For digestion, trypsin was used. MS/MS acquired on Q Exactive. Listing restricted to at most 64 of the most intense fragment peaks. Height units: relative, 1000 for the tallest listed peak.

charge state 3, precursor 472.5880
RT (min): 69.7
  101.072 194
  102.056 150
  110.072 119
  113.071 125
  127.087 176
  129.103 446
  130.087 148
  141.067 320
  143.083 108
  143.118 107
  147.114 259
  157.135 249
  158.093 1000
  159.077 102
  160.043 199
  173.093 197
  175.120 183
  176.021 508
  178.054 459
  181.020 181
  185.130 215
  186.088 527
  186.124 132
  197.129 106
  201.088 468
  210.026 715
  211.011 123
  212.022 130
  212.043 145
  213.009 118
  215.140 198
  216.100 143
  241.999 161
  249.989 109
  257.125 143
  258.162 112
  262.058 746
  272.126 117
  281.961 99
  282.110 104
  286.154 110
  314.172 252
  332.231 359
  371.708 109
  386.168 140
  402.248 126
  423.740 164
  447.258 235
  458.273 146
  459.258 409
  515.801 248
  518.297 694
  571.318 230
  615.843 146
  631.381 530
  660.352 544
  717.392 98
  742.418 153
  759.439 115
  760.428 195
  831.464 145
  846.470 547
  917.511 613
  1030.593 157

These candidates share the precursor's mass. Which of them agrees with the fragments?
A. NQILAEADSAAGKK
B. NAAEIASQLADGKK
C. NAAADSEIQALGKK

Select B (NAAEIASQLADGKK).

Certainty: 99%
Ions assigned:
| m/z | ion |
|---|---|
| 101.07 | Q immonium |
| 102.06 | E immonium |
| 129.10 | y1-H2O |
| 130.09 | y1-NH3 |
| 141.07 | internal AS-H2O |
| 143.08 | internal AA |
| 147.11 | y1 |
| 157.14 | internal IA-CO |
| 158.09 | a2 |
| 159.08 | internal AS |
| 173.09 | internal AE-CO |
| 185.13 | internal IA |
| 186.09 | b2 |
| 186.12 | internal GK |
| 201.09 | internal AE |
| 216.10 | internal SQ |
| 257.13 | b3 |
| 272.13 | internal AAE |
| 314.17 | internal AEI |
| 332.23 | y3 |
| 371.71 | y7-NH3 2+ |
| 386.17 | b4 |
| 423.74 | y8 2+ |
| 447.26 | y4 |
| 459.26 | y9 2+ |
| 515.80 | y10 2+ |
| 518.30 | y5 |
| 571.32 | y11-H2O 2+ |
| 615.84 | y12 2+ |
| 631.38 | y6 |
| 742.42 | y7-NH3 |
| 759.44 | y7 |
| 846.47 | y8 |
| 917.51 | y9 |
| 1030.59 | y10 |